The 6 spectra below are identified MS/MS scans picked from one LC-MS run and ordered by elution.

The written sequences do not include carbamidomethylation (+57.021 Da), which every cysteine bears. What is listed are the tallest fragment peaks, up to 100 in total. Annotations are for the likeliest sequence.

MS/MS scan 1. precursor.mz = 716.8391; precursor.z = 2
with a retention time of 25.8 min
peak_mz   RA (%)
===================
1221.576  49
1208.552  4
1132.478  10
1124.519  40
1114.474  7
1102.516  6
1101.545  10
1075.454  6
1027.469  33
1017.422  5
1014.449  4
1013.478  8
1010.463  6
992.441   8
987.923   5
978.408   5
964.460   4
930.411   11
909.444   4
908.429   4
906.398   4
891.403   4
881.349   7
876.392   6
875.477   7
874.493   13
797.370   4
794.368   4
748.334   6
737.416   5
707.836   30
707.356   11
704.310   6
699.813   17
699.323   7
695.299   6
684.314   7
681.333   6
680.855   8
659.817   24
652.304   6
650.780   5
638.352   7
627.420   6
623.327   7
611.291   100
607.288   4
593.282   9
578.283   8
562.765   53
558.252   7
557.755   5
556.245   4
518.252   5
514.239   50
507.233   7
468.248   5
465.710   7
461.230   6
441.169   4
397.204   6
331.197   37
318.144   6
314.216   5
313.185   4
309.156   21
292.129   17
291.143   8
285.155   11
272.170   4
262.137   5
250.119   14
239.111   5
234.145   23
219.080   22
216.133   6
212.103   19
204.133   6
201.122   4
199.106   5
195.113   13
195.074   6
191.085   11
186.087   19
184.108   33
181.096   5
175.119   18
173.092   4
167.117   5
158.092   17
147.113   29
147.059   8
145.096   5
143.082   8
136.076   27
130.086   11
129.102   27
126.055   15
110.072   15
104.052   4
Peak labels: {"y1-H2O": 129.102, "y1-NH3": 130.086, "int AA": 143.082, "y1": 147.113, "int PP-CO": 167.117, "a2": 184.108, "int GGA": 186.087, "b2-NH3": 195.074, "int PP": 195.113, "b2": 212.103, "y2": 262.137, "b3-H2O": 291.143, "b3-NH3": 292.129, "b3": 309.156, "y5": 461.230, "y10^2": 465.710, "y11^2": 514.239, "y6": 518.252, "y12^2": 562.765, "y13^2": 611.291, "y14^2": 659.817, "parent-H2O^2": 707.836, "y10": 930.411, "y11": 1027.469, "y12": 1124.519, "y13": 1221.576}
Peptide call: NPPPPPEGEGGAADK - very high, 99%
Precursor error: +0.4 ppm; Share of listed intensity explained: 51%; Order taken from the database: P6-E9, G11-A13

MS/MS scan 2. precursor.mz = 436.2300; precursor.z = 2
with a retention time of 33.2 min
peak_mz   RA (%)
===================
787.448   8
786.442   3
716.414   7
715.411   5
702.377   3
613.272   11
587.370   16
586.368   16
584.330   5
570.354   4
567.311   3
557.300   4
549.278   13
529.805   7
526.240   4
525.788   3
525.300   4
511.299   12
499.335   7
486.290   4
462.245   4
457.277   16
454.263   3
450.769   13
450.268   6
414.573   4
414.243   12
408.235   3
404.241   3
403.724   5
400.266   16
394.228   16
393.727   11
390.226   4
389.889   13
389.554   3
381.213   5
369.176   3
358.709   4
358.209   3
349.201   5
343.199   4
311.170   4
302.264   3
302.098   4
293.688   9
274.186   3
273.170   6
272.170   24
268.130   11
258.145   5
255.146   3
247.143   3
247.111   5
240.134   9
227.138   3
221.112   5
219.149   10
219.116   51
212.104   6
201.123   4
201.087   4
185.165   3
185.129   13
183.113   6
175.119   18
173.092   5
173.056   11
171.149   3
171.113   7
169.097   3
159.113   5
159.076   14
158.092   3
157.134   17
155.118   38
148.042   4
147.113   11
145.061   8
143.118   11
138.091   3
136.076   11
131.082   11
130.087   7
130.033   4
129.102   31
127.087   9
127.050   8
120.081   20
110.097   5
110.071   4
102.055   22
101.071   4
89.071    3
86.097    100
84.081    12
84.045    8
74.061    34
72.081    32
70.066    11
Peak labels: {"immonium P": 70.066, "immonium V": 72.081, "immonium E-H2O": 84.045, "immonium K-NH3": 84.081, "immonium L/I": 86.097, "immonium E": 102.055, "y1-H2O": 129.102, "y1-NH3": 130.087, "a2": 145.061, "y1": 147.113, "b2": 173.056, "b3": 302.098, "int PNV": 311.170, "y3-NH3": 343.199, "y4": 457.277}
Peptide call: GDELPNVK - high, 95%
Precursor error: +0.9 ppm; Share of listed intensity explained: 29%; Order taken from the database: G1-D2, P5-V7
Probable second peptide in the scan: M(ox)VSALAESVKPR/3 at m/z 435.24, with y1 175.119, b2 247.111, y2 272.170, y3 400.266, y4 499.335, y5 586.368, y6 715.411, y7 786.442

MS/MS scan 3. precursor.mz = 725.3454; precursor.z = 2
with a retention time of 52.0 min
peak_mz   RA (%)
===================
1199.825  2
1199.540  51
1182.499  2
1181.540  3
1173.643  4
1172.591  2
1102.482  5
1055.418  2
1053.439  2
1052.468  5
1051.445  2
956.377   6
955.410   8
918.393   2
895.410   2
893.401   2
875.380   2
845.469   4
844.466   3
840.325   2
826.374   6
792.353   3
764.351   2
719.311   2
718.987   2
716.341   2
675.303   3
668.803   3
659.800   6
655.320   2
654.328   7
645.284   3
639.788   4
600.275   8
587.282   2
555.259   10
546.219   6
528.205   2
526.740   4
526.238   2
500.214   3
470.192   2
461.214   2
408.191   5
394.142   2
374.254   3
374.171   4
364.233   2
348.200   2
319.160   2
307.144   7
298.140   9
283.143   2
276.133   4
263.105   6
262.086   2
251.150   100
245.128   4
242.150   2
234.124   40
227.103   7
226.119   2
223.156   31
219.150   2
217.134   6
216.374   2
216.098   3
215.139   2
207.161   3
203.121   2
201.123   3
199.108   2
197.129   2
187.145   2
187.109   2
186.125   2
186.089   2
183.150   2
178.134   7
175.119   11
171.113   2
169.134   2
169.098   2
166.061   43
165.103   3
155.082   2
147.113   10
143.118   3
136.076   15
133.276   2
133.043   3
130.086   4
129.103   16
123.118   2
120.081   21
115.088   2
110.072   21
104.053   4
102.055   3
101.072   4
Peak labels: {"immonium E": 102.055, "immonium H": 110.072, "immonium F": 120.081, "y1-H2O": 129.103, "y1-NH3": 130.086, "immonium C(cam)": 133.043, "y1": 147.113, "int PF-CO": 217.134, "a2": 223.156, "int PF": 245.128, "b2": 251.150, "int TC": 262.086, "y2": 307.144, "b3": 348.200, "int PFE": 374.171, "y3": 408.191, "int PFEGD": 546.219, "y4": 555.259, "y10^2": 600.275, "int PFEGDV": 645.284, "y5": 654.328, "y11-H2O^2": 659.800, "y11^2": 668.803, "parent-H2O^2": 716.341, "y7": 826.374, "y8": 955.410, "y9": 1102.482, "y10-H2O": 1181.540, "y10": 1199.540}
Peptide call: LHPFEGDVFTCK - very high, 99%
Precursor error: +0.3 ppm; Share of listed intensity explained: 55%; Order taken from the database: G6-D7

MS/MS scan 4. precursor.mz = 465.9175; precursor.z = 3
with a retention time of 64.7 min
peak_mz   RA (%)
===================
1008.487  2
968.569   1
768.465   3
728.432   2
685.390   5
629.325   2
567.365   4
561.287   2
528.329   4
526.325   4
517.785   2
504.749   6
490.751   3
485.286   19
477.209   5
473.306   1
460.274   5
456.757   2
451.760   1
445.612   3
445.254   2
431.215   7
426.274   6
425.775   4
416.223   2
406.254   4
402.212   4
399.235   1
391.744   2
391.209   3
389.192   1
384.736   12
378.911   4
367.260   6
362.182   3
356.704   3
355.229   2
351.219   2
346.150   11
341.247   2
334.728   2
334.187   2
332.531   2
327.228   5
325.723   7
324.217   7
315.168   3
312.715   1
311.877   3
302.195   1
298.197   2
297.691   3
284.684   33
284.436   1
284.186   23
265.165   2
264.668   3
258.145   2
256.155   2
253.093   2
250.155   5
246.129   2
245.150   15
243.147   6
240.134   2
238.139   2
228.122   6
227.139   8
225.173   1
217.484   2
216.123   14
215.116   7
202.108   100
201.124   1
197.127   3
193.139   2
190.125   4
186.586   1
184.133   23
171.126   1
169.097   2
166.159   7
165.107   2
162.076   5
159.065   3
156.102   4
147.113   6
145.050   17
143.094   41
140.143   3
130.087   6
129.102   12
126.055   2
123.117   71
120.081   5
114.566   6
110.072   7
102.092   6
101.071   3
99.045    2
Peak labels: {"immonium Q": 101.071, "immonium H": 110.072, "immonium F": 120.081, "y1-H2O": 129.102, "y1-NH3": 130.087, "y1": 147.113, "a2": 197.127, "y2-NH3": 258.145, "a3": 334.187, "b3": 362.182, "y9^3": 391.209, "b7^2": 431.215, "y7-NH3^2": 451.760, "y7^2": 460.274, "b4": 477.209, "b8^2": 504.749, "y8^2": 517.785, "b9^2": 561.287, "b8": 1008.487}
Peptide call: (pyro)-QIHDIRDFLQK - high, 90%
Precursor error: +0.0 ppm; Share of listed intensity explained: 12%; Order taken from the database: Q1-I2, I5-D7

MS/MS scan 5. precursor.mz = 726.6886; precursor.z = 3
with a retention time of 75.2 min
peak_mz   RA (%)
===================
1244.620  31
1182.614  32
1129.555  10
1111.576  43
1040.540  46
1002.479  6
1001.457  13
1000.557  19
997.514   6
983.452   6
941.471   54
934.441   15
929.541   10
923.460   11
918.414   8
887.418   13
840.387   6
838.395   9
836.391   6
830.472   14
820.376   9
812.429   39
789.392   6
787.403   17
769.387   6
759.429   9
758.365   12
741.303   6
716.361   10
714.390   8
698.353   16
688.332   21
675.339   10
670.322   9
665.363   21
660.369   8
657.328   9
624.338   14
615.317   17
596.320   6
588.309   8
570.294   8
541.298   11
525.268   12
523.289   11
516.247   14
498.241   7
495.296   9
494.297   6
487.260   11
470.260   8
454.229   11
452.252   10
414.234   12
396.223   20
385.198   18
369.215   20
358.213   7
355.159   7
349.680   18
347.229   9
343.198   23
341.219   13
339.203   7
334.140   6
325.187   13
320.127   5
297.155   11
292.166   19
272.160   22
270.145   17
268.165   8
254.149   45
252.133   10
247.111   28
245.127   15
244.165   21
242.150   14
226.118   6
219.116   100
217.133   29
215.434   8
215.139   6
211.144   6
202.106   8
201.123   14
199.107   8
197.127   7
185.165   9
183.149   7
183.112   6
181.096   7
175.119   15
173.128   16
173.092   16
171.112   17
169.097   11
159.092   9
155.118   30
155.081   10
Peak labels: {"b2-CH4SO": 183.112, "a2": 219.116, "y2": 244.165, "b2": 247.111, "int PTA-H2O": 252.133, "int PTA": 270.145, "int TAM(ox)": 320.127, "int PFL": 358.213, "int VPTA": 369.215, "b5-CH4SO": 452.252, "int PTAVT": 470.260, "b5-H2O": 498.241, "b5": 516.247, "int PTAVTA": 541.298, "y4": 570.294, "b6": 615.317, "y5": 657.328, "int PFLETS": 675.339, "b7-H2O": 698.353, "b7": 716.361, "y6": 758.365, "b8-H2O": 769.387, "b8": 787.403, "y7": 887.418, "b9": 934.441, "y9-H2O": 1129.555, "y10": 1244.620}
Peptide call: M(ox)VPTAVTAM(ox)PFLETSYYKP - very high, 99%
Precursor error: +0.7 ppm; Share of listed intensity explained: 30%; Order taken from the database: M1-V2, P3-A5, P10-L12, K18-P19
Probable second peptide in the scan: ATVAAVEFGNFSLK/2 at m/z 727.39, with b2 173.092, b3 272.160, b4 343.198, y3 347.229, b5 414.234, y4 494.297, y6 665.363, y7 812.429, y8 941.471, y9 1040.540, y10 1111.576, y11 1182.614

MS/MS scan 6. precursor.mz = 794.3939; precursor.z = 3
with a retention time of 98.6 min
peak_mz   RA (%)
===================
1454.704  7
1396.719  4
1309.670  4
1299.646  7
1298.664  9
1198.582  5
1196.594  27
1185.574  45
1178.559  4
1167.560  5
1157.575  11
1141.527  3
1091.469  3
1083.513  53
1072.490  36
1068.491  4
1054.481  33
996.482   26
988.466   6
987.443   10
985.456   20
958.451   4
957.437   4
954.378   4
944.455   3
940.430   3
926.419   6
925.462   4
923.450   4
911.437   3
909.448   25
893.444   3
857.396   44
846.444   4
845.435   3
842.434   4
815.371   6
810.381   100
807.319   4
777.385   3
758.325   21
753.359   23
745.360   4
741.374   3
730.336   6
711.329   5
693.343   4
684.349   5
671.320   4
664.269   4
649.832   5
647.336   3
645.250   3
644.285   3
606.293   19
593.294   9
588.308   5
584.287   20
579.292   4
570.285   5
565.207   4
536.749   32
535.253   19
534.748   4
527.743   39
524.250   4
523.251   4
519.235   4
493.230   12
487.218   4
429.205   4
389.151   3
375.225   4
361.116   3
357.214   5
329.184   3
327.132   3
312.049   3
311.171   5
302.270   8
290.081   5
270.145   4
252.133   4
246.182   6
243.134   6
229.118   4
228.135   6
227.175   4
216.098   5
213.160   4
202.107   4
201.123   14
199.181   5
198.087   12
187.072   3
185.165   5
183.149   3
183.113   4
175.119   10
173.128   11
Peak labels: {"int SL-CO": 173.128, "int SL-H2O": 183.113, "int LV-CO": 185.165, "int QS-H2O": 198.087, "int LL-CO": 199.181, "int SL": 201.123, "int LV": 213.160, "int QS": 216.098, "int LL": 227.175, "int VQ": 228.135, "int EV": 229.118, "int EL": 243.134, "y2": 246.182, "int CE": 290.081, "int QSL-H2O": 311.171, "int QSL": 329.184, "y3-H2O": 357.214, "int ACE": 361.116, "y3": 375.225, "int CEV": 389.151, "b7^2": 429.205, "b8^2": 493.230, "b9-H2O^2": 527.743, "y4": 535.253, "b9^2": 536.749, "b10-H2O^2": 584.287, "b10^2": 593.294, "y5": 606.293, "b5": 645.250, "b11^2": 649.832, "b12-H2O^2": 684.349, "b12^2": 693.343, "a6": 730.336, "y6": 753.359, "b6": 758.325, "b14-H2O^2": 777.385, "y7": 810.381, "b7": 857.396, "y8": 909.448, "b8": 985.456, "y9": 996.482, "b9-H2O": 1054.481, "b19^2": 1068.491, "b9": 1072.490, "y10": 1083.513, "a10": 1157.575, "b10-H2O": 1167.560, "b10": 1185.574, "y11": 1196.594, "b11": 1298.664, "y12": 1309.670, "y13": 1396.719, "b13-H2O": 1454.704}
Peptide call: DEDRELVQSLLSSVGFACEVK - very high, 99%
Precursor error: +0.8 ppm; Share of listed intensity explained: 79%; Order taken from the database: D1-E5, V20-K21

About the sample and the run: The sample was taken from Ectocarpus siliculosus. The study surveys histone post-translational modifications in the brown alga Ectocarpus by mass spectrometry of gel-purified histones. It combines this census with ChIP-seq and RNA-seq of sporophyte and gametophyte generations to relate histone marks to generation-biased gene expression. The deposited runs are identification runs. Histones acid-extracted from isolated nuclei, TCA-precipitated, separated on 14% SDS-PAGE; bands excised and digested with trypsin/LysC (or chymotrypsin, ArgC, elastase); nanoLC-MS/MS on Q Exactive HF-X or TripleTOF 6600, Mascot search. Conditions of this sample: strain: Ec32; material: histones from isolated nuclei; extract: acid-extracted histones, SDS-PAGE gel band, protease digest. The peptides result from digestion with trypsin. The measurements used Q Exactive HF-X as the mass spectrometer and HCD for fragmentation.